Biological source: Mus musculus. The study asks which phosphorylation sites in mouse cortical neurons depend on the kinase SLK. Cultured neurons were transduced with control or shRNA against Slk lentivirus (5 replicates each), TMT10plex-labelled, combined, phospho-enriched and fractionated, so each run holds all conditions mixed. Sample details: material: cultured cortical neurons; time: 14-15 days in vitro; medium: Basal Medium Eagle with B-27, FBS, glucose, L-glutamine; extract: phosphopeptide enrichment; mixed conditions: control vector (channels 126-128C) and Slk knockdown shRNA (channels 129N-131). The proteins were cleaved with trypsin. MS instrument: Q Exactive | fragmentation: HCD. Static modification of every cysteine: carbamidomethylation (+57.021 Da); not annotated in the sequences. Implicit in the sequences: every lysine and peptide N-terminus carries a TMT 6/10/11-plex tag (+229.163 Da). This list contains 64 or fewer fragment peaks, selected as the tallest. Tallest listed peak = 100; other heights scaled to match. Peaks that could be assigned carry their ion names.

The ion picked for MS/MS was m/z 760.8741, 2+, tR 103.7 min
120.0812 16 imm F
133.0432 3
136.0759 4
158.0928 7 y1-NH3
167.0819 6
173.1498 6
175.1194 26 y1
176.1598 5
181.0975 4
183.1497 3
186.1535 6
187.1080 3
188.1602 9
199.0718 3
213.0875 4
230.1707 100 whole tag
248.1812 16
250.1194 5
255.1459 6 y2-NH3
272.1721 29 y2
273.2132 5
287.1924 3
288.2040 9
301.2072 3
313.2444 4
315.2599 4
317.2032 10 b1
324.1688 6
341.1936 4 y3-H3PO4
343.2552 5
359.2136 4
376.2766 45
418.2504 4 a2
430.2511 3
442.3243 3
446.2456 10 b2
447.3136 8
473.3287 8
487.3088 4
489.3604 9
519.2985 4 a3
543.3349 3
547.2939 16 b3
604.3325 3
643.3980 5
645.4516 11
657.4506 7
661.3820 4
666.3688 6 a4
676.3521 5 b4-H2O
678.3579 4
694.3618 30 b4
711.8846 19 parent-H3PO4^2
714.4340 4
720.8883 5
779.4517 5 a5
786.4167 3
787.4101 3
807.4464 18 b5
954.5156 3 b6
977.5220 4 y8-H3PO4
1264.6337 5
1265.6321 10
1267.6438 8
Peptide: SETFIFQS[Phospho]PR, firm, 99%
Formula: C63[13C]4H103N15[15N]O22P
Calculated mass: 1519.7275 Da
Explained intensity: 54%
Bond coverage: 8 of 9